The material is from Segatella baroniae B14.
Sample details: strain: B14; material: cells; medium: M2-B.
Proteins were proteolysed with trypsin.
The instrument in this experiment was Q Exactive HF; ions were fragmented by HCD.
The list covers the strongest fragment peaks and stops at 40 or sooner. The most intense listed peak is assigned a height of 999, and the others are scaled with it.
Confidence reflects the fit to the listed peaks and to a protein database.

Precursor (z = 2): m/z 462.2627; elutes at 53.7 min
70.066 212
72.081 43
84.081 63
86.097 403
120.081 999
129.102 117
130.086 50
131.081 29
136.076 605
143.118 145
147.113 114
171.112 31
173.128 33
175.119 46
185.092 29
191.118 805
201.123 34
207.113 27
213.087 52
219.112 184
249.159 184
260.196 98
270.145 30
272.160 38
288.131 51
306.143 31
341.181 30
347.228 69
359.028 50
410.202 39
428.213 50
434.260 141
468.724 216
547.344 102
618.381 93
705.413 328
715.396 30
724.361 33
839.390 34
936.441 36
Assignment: AFSAISSLK
Assignment confidence: very strong, 99%
Modifications: none
Formula: C42H70N10O13
Calculated monoisotopic mass: 922.5124 Da
Explained intensity: 66%
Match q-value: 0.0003
Source protein: Arabinogalactan endo-beta-1,4-galactanase (PBR_0326, D8DXX7)
Location: 371-379
Measured neutral mass: 922.511 Da
Marked peaks:
  84.081 Imm-K-17
  86.097 Imm-L/I
  120.081 Imm-F
  129.102 y1-18
  130.086 y1-17
  147.113 y1
  173.128 internal IS-28
  191.118 a2
  201.123 internal IS
  219.112 b2
  260.196 y2
  272.160 internal SAI
  288.131 b3-18
  306.143 b3
  347.228 y3
  434.260 y4
  547.344 y5
  618.381 y6
  705.413 y7